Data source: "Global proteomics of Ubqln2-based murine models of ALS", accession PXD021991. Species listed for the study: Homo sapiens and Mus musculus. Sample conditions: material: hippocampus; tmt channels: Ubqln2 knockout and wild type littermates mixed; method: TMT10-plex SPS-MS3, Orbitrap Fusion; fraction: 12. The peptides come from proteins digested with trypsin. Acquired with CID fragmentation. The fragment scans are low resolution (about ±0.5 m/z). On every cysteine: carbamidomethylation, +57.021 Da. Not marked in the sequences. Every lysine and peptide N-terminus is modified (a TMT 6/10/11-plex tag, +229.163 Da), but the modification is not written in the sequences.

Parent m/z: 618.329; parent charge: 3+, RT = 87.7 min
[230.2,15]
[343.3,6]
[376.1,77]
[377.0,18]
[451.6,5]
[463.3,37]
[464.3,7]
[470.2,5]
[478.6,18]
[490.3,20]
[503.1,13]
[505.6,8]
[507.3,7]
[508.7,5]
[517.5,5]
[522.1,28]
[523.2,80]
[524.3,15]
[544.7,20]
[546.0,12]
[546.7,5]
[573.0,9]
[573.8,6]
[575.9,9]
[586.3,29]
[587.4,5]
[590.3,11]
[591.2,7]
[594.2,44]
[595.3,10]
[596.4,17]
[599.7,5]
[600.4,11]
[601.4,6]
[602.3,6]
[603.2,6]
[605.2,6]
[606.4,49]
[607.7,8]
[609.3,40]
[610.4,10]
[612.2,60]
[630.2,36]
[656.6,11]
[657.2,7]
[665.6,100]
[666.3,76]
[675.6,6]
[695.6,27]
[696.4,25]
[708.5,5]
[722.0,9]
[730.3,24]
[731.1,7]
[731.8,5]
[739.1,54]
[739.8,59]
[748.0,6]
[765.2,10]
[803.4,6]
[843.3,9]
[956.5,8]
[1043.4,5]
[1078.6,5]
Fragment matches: 376.1 y(1)+; 463.3 y(2)+; 594.2 y(3)+; 505.6 y(7)++; 343.3 b(1)+; 600.4 b(3)+; 843.3 b(5)+; 956.5 b(6)+; 478.6 b(6)++; 1043.4 b(7)+; 522.1 b(7)++; 630.2 b(9)++; 695.6 b(10)++; 739.8 b(11)++; 730.3 b(11)-H2O++; 612.2 precursor-H2O+++; 377.0 y(1)+ isotope; 464.3 y(2)+ isotope; 595.3 y(3)+ isotope; 601.4 b(3)+ isotope
Plausible peptides:
#1 LEQQDLSSEMSK, 0.99
Modifications: only the fixed ones | Molecular formula: C72[13C]8H135N17[15N]2O28S | Calculated mass: 1851.9654 Da | Share of listed intensity explained: 39% | Cleavages seen: 8 of 11 | Precursor neutral mass: 1851.965 Da | Order taken from the database: E2-Q3, Q4-D5, S8-E9